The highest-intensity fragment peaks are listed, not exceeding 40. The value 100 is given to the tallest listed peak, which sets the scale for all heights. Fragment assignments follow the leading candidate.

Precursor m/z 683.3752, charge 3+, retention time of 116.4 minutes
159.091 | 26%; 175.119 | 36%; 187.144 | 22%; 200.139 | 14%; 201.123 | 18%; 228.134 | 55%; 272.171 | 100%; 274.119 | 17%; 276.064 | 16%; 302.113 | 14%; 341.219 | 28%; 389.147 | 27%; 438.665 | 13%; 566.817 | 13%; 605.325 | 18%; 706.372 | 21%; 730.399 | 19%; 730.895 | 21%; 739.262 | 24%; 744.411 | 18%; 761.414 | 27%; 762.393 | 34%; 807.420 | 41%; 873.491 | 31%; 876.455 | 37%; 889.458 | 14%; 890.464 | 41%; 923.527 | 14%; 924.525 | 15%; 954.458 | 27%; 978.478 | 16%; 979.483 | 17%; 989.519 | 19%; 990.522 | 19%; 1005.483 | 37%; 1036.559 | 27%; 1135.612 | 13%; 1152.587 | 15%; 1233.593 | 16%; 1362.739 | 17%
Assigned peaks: y(1) at 175.119 | a(2) at 200.139 | b(2) at 228.134 | b(3) at 341.219 | y(5) at 605.325 | y(6) at 706.372 | y(13)^2 at 762.393 | y(7) at 807.420 | y(8) at 954.458 | y(9)-64 at 989.519 | y(9)-64 13C at 990.522 | y(10)-64 at 1152.587
Leading candidate: INLIAPPLYVM[+15.9949]TTSTLER [90%]
Modified residues: oxidation on M11
Calculated mass: 2047.1024 Da
Explained intensity: 33%
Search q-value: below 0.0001
Protein match: Eukaryotic translation initiation factor 2 subunit 1 (MEDL_47404, A0A8S3TTB9)
Position in protein: 206-223
Organism: Mytilus edulis
Neutral mass: 2047.104 Da

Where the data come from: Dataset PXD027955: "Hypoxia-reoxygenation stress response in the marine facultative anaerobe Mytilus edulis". Material from Mytilus edulis was analysed. Experimental condition: material: digestive gland mitochondria; extract: phosphoprotein enrichment; treatment: hypoxia-reoxygenation (10 min anoxia, 15 min reoxygenation). Enzymatic digestion was performed using trypsin. Measurements were performed with Q Exactive as the instrument.